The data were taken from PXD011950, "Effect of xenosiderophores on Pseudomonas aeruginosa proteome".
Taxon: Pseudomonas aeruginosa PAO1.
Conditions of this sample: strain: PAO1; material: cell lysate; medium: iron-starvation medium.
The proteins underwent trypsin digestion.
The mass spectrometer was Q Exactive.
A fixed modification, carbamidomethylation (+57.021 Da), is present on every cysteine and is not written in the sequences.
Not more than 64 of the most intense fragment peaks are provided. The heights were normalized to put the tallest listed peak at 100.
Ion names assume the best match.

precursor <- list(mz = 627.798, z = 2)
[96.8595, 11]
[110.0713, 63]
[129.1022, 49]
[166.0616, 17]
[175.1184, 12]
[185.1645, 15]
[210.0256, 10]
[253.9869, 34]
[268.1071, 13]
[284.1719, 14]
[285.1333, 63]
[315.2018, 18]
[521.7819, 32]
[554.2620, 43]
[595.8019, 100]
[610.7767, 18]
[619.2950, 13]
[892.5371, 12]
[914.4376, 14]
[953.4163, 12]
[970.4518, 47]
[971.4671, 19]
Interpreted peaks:
ion	m/z
y2 +HK	284.1719
y10	970.4518
y11^2 +H	554.2620
b2 +FH	285.1333
y1-H2O	129.1022
b10-H2O	953.4163
p-NH3^2	619.2950
imm(H)	110.0713
Peptide: FHGEEAAASAHK
Estimated confidence: 90%
Bond coverage: 3 of 11
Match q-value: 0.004
Organism: Pseudomonas aeruginosa
Order not shown by the fragments: G3-A10, H11-K12